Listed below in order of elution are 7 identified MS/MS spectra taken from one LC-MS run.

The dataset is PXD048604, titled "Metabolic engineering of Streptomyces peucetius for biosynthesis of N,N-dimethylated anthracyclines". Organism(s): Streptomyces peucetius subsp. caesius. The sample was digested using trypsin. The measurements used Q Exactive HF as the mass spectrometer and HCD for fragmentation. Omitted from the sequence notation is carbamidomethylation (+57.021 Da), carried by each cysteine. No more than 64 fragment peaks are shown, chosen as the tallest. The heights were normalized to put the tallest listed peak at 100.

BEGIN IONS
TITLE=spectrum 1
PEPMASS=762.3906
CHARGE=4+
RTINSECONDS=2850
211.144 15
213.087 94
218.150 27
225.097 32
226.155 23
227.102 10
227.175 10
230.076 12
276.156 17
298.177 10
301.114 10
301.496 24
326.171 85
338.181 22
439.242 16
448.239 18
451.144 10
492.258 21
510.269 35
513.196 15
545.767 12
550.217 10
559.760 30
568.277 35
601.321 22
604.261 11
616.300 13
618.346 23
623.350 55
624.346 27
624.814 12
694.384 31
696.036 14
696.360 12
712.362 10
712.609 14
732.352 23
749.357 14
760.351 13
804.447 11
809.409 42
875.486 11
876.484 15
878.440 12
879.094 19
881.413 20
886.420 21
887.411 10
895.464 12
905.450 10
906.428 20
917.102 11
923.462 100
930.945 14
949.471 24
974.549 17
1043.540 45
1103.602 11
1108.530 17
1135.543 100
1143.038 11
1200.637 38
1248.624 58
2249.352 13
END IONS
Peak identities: y2 +AK (218.150); y4 +TE (448.239); y6 +GI (618.346); y8 +SV (804.447); y9 +A (875.486); y10 +V (974.549); y11 +E (1103.602); y12 +P (1200.637); y14²⁺ +CH (749.357); y16²⁺ +TY (881.413); y17²⁺ +V (930.945); y19²⁺ +PK (1043.540); y19³⁺ (696.036); y24³⁺ (879.094); b3 +TVP (298.177); b16²⁺ (923.462); y6-NH3 (601.321); internal PID (326.171); internal DYDG (451.144); internal PIDYD (604.261); y9 13C (876.484)
Suggested sequence: TVPIDYDGVPKVTYCHPEVASVGITEAK as its M+1 isotope
Certainty: very high, 99%
Cleavages seen: 14 of 27
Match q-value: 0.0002
Neutral mass: 3045.533 Da (M+1 peak)

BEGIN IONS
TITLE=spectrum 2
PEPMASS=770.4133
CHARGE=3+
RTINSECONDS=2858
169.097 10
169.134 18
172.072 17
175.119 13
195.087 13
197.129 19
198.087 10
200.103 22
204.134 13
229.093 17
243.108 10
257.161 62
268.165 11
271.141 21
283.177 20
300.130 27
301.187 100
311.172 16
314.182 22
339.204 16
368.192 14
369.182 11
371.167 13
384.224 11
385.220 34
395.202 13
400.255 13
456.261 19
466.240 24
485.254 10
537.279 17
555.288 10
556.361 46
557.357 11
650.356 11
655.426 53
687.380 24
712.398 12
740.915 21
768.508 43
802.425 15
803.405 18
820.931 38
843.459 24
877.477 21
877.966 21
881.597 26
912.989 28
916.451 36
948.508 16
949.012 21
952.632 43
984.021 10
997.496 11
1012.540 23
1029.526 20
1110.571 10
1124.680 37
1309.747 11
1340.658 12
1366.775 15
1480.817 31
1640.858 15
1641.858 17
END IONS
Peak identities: y2 +GK (204.134); y3 +P (301.187); y4 +V (400.255); y5 +R (556.361); y6 +V (655.426); y7 +I (768.508); y8 +L (881.597); y9 +A (952.632); y11 +GD (1124.680); y13 +GQ (1309.747); y14 +G (1366.775); y15²⁺ +G (712.398); y16 +G (1480.817); y16²⁺ (740.915); y17 +C (1640.858); y17²⁺ (820.931); y18²⁺ +L (877.477); y19²⁺ +A (912.989); y20²⁺ +A (948.508); y21²⁺ +A (984.021); y22²⁺ +G (1012.540); b3 +GGG (172.072); b8 (555.288); y3-H2O (283.177); b6-H2O (395.202); b7-H2O (466.240); b8-H2O (537.279); b9-H2O (650.356); internal VP-CO (169.134); internal VP (197.129); internal GAA (200.103); internal GGGG (229.093); internal GGQ (243.108); internal GAAA (271.141); internal GGGQ (300.130); y20²⁺ 13C (949.012); y17 13C (1641.858)
Suggested sequence: GGGIGAAALCGGGGQGDALIVRVPGK as its M+1 isotope
Certainty: very high, 99%
Cleavages seen: 20 of 25
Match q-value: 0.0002
Neutral mass: 2308.218 Da (M+1 peak)

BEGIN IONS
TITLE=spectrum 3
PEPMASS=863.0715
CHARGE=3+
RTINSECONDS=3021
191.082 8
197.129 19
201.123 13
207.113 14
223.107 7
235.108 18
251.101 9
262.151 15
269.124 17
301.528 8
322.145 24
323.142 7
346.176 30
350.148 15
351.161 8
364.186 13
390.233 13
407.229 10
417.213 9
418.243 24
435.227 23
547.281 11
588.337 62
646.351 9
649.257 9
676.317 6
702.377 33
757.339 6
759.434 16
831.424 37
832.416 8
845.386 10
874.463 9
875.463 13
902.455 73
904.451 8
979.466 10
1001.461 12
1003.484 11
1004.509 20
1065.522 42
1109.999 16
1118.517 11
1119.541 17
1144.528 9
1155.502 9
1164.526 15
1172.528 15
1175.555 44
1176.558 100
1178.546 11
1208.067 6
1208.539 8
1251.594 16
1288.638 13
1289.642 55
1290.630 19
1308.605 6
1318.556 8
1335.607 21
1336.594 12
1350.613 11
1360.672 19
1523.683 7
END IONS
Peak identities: y4 (390.233); y6 +PT (588.337); y7 +N (702.377); y8 +E (831.424); y9 +A (902.455); y10 +Y (1065.522); y11 +W (1251.594); y19²⁺ (1109.999); y21²⁺ +PV (1208.067); b3 +GNP (269.124); b11 (1172.528); b12 +Y (1335.607); b4-NH3 (351.161); b11-NH3 (1155.502); b12-NH3 (1318.556)
Suggested sequence: GNPVFDDRN(deam)GVYWYAENPTGSVK as its M+1 isotope
Certainty: high, 90%
Cleavages seen: 11 of 22
Neutral mass: 2586.193 Da (M+1 peak)

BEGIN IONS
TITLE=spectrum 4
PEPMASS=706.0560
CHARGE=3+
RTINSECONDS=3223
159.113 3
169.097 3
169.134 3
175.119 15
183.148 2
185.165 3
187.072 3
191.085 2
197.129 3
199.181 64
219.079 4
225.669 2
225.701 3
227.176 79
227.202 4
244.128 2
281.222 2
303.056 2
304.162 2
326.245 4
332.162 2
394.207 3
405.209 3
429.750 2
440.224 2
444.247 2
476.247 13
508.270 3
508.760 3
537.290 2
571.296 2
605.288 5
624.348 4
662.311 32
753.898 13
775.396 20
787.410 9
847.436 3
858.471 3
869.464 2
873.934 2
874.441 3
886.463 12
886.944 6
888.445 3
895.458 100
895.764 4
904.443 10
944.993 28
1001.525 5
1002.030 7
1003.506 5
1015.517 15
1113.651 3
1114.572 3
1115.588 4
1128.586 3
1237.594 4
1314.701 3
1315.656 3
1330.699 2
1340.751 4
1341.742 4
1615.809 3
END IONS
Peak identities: y1 +R (175.119); y2 +E (304.162); y3 +T (405.209); y4 +A (476.247); y5 +E (605.288); y6 +G (662.311); y7 +I (775.396); y8 +E (904.443); y9 +V (1003.506); y11 +AY (1237.594); y13²⁺ +RL (753.898); y16²⁺ +PAD (895.458); y17²⁺ +V (944.993); y18²⁺ +L (1001.525); b2 +IL (227.176); b3 +V (326.245); b12 (1340.751); y16-H2O²⁺ (886.463); y16-NH3²⁺ (886.944); a2 (199.181); internal PA (169.097); internal VP-CO (169.134); internal AD (187.072); internal VP (197.129); internal PADR (440.224); internal PADRLA (624.348); y18²⁺ 13C (1002.030)
Suggested sequence: ILVPADRLAYVEIGEATER as its M+1 isotope
Certainty: very high, 99%
Cleavages seen: 14 of 18
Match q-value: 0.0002
Neutral mass: 2115.146 Da (M+1 peak)

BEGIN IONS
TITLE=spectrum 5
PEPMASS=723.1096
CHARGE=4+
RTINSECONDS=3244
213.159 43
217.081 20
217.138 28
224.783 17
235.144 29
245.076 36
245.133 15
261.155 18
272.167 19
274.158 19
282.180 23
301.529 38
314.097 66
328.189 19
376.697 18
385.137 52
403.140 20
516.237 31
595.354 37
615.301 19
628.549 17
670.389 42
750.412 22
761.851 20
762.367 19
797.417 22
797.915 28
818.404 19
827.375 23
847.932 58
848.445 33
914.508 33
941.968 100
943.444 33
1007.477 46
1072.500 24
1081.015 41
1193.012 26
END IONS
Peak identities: y5 (595.354); y7 +RY (914.508); y13²⁺ (797.417); y14²⁺ +T (847.932); y16²⁺ +GM (941.968); y17²⁺ +M (1007.477); y18²⁺ +F (1081.015); b2 +LV (213.159); b3 +D (328.189); b6 +ESA (615.301); y18-NH3²⁺ (1072.500); y13²⁺ 13C (797.915)
Suggested sequence: LVDESALFMGMTAENLHDRYPHITK as its M+1 isotope
Certainty: high, 90%
Cleavages seen: 10 of 24
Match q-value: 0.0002
Neutral mass: 2888.409 Da (M+1 peak)

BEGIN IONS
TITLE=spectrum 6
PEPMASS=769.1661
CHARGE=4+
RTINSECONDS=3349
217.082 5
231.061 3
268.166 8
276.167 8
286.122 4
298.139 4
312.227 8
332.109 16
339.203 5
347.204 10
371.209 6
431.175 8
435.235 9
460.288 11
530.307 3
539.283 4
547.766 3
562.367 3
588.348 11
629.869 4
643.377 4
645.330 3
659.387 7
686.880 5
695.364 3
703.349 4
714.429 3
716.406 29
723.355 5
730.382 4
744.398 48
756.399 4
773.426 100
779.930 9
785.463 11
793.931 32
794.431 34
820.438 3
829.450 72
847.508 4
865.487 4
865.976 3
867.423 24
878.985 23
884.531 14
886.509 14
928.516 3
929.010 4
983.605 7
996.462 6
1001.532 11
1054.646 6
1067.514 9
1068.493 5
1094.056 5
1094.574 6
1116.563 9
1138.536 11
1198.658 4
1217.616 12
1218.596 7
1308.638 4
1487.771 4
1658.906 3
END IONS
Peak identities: y2 +TR (276.167); y3 +A (347.204); y4 +L (460.288); y5 +Q (588.348); y6 +A (659.387); y7 +G (716.406); y8 +G (773.426); y9 +I (886.509); y10 +D (1001.532); y11 +D (1116.563); y12 +T (1217.616); b3 +VVL (312.227); b5 +LH (562.367); b7 +ER (847.508); b12²⁺ (686.880); b13 +D (1487.771); b13²⁺ (744.398); b14²⁺ +V (793.931); b15²⁺ +A (829.450); b16²⁺ +V (878.985); b17²⁺ +V (928.516); b20²⁺ +TDD (1094.056); y8-NH3 (756.399); b15-H2O²⁺ (820.438); internal TD (217.082); internal DD (231.061); internal PEA (298.139); internal TDD (332.109); internal VTDD (431.175); b14²⁺ 13C (794.431); b17²⁺ 13C (929.010)
Suggested sequence: VVLLHERPEAIDDVAVVTDDIGGAQLATR as its M+1 isotope
Certainty: very high, 99%
Cleavages seen: 19 of 28
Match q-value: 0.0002
Neutral mass: 3072.635 Da (M+1 peak)

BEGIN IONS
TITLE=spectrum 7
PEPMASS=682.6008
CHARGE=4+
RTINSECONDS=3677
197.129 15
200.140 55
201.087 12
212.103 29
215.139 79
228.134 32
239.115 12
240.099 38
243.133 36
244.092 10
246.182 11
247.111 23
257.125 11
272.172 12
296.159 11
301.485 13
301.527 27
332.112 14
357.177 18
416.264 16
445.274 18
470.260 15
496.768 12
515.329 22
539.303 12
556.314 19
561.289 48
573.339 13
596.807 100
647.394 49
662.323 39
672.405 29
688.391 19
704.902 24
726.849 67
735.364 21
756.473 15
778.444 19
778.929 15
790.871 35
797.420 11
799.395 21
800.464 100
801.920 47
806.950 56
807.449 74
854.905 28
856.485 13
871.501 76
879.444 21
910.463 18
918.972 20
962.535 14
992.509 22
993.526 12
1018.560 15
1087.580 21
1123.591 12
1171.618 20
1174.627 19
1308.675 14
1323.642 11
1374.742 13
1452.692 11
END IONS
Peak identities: y2 +VK (246.182); y4 +QA (445.274); y5 +Q (573.339); y6 +V (672.405); y8 +GA (800.464); y9 +A (871.501); y10 +F (1018.560); b9 (879.444); b10²⁺ +L (496.768); b11²⁺ +E (561.289); b12²⁺ +A (596.807); b13 +M (1323.642); b13²⁺ (662.323); b14 +E (1452.692); b14²⁺ (726.849); b15²⁺ +Q (790.871); b16²⁺ +Q (854.905); y5-NH3 (556.314); internal GAV (228.134)
Suggested sequence: SGIAADRAHLEAMEQQFAGAVQQAVK as its M+1 isotope
Certainty: very high, 99%
Cleavages seen: 14 of 25
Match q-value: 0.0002
Neutral mass: 2726.374 Da (M+1 peak)